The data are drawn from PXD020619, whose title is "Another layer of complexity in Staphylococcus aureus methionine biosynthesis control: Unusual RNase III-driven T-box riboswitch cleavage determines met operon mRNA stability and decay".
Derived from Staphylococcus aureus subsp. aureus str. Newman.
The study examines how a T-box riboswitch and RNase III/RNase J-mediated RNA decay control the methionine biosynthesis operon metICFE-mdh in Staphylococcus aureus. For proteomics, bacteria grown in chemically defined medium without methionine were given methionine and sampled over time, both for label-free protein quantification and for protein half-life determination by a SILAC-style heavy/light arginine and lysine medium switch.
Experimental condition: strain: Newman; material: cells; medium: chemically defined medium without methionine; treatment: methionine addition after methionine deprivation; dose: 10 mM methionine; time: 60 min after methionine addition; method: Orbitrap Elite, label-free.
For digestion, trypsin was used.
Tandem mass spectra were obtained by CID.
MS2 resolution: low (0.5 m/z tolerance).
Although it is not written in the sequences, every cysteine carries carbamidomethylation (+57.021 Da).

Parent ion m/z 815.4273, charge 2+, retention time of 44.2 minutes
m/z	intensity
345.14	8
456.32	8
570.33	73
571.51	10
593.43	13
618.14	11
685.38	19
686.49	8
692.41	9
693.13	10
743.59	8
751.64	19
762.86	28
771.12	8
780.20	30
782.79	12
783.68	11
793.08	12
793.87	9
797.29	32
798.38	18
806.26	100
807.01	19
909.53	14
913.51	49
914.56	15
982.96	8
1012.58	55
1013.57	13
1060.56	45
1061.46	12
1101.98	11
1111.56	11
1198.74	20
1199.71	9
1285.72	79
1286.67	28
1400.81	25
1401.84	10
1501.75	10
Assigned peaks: 456.32 = y(4), 570.33 = y(5) +N, 685.38 = y(6) +D, 913.51 = y(8) +VE, 1012.58 = y(9) +V, 1111.56 = y(10) +V, 1198.74 = y(11) +S, 1285.72 = y(12) +S, 1400.81 = y(13) +N[Deamidated], 1501.75 = y(14) +T, 751.64 = y(14)^2+, 345.14 = b(3) +KTN[Deamidated], 1060.56 = b(10), 806.26 = prec-H2O^2+, 571.51 = y(5) isotope, 686.49 = y(6) isotope, 914.56 = y(8) isotope, 1013.57 = y(9) isotope, 1061.46 = b(10) isotope, 1199.71 = y(11) isotope, 1286.67 = y(12) isotope, 1401.84 = y(13) isotope
Possible peptides:
- KTN[Deamidated]SSVVVEDNPAIR 98%
Elemental formula: C68H116N20O26
Precursor error: +1.9 ppm
Explained intensity: 71%
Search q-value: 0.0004
Species: Staphylococcus aureus
Neutral mass: 1628.840 Da